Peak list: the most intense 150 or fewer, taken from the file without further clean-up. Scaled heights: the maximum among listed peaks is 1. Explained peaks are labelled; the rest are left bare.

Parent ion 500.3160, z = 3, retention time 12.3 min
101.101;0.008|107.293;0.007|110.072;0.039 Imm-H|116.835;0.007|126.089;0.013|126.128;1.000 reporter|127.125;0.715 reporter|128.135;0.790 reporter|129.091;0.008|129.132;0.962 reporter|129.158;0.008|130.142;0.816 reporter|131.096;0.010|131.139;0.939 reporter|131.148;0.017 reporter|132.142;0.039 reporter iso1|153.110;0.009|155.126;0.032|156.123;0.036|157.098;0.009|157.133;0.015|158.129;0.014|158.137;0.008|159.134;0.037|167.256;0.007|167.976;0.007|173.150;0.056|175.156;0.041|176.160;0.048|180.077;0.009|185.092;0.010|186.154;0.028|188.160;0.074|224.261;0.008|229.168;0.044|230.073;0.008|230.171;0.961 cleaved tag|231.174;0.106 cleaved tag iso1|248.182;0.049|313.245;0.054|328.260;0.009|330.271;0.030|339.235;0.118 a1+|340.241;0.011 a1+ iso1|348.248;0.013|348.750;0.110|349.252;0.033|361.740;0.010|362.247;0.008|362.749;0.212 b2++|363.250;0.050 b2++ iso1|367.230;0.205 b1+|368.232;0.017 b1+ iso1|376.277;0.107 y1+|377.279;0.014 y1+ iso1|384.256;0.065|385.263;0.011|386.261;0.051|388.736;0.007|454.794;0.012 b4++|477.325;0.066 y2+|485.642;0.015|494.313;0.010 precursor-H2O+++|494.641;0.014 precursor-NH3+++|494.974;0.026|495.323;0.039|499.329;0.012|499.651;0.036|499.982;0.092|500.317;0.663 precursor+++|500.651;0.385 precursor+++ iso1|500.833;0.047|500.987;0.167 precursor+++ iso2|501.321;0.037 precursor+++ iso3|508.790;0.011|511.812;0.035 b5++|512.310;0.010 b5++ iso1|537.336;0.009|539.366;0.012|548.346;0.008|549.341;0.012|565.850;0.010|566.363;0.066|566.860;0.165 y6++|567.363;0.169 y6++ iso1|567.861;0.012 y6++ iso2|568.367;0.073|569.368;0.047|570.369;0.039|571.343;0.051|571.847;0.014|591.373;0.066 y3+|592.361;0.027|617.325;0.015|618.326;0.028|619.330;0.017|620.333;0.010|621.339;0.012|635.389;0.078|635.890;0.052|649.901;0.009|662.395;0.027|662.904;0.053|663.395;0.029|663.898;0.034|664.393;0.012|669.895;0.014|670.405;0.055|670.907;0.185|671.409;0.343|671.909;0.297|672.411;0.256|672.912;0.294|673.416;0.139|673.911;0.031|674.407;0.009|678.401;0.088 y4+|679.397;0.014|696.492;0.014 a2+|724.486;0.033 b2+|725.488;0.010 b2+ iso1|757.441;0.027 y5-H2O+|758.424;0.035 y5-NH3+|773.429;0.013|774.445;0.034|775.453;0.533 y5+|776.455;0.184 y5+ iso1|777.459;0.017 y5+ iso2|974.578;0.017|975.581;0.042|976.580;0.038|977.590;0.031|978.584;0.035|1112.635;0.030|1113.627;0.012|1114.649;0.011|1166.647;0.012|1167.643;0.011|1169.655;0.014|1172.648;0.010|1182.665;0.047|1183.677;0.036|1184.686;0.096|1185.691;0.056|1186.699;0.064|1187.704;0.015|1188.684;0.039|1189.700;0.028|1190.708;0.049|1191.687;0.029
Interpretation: (tmt)-HK(tmt)PSNTK(tmt) (firm)
Monoisotopic mass: 1497.9236 Da; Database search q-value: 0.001; Neutral mass: 1497.926 Da; Termini: one end was not made by the enzyme

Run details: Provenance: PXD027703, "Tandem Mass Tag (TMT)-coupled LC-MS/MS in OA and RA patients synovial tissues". The sample is from Homo sapiens. The sample: run type: fraction series; material: synovial tissue; mixed groups: rheumatoid arthritis pools and osteoarthritis pools; extract: high pH reversed-phase peptide fraction. The protease used was trypsin. Fragmentation was carried out by HCD, with Q Exactive as the instrument.